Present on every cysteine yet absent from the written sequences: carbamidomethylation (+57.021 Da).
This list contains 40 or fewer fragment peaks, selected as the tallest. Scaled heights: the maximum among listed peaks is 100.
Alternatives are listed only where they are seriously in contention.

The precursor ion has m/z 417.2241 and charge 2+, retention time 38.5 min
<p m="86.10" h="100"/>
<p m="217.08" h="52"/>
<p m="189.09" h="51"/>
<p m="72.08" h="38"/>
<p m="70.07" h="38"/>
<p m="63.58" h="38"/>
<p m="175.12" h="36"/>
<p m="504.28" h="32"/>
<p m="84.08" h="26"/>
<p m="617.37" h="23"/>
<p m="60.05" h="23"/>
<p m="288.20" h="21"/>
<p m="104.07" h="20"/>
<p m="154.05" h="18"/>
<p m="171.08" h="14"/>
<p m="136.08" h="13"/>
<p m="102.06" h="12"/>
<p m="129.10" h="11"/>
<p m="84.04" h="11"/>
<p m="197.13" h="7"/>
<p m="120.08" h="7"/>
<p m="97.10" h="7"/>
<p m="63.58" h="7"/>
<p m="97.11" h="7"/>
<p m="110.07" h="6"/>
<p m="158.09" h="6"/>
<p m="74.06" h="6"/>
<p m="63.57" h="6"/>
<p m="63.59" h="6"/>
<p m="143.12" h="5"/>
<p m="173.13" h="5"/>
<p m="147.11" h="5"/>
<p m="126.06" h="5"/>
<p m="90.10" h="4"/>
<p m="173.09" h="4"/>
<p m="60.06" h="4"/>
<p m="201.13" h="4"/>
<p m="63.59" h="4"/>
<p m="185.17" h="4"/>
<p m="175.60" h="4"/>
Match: SEISELR
Posterior probability: 0.25
Could also be: none of these, probability 0.75
Neutral mass: 832.434 Da
Ions assigned: y1+ 175.12, y2+ 288.20, y4+ 504.28, y5+ 617.37, b2+ 217.08, y1-NH3+ 158.09, a1+ 60.05, a2+ 189.09, IS-CO internal 173.13, IS internal 201.13, Imm-E-H2O 84.04, Imm-L/I 86.10, Imm-E 102.06

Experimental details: The protein sample was treated with trypsin for digestion. The fragmentation method was HCD, and the measurements were made on Q Exactive Plus.